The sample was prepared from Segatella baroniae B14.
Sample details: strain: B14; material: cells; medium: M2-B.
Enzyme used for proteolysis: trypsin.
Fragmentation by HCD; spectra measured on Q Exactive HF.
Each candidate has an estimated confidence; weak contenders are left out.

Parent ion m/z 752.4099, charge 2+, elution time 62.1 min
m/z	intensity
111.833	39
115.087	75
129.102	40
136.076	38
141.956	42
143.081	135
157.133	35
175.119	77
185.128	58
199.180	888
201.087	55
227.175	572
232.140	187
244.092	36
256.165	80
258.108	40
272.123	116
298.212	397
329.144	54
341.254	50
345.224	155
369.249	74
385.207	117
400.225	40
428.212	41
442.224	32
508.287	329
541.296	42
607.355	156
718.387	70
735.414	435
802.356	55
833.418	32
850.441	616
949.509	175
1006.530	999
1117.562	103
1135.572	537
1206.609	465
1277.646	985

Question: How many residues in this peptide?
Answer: 14 residues in total.

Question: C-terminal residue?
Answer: R = arginine.

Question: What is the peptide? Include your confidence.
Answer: LIAAEGVDQVYLGR - 0.99

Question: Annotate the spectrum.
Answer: 115.087 = internal AA-CO; 136.076 = imm Y; 143.081 = internal AA; 157.133 = internal IA-CO; 175.119 = y1; 185.128 = internal IA; 199.180 = a2; 201.087 = internal AE; 227.175 = b2; 232.140 = y2; 244.092 = internal DQ; 256.165 = internal IAA; 258.108 = internal AEG; 272.123 = internal AAE; 298.212 = b3; 329.144 = internal AAEG; 341.254 = a4; 345.224 = y3; 369.249 = b4; 385.207 = internal IAAE; 508.287 = y4; 607.355 = y5; 718.387 = y6-NH3; 735.414 = y6; 833.418 = y7-NH3; 850.441 = y7; 949.509 = y8; 1006.530 = y9; 1117.562 = y10-H2O; 1135.572 = y10; 1206.609 = y11; 1277.646 = y12

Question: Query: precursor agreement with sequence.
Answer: Calc. m/z 752.4119, error -2.7 ppm.

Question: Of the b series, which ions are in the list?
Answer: b2, b3 and b4.

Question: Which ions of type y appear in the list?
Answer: y1, y2, y3, y4, y5, y6, y7, y8, y9, y10, y11 and y12.

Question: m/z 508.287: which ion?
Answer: At m/z 508.287 the ion is y4, which denotes the last 4 residues (YLGR), charge 1+.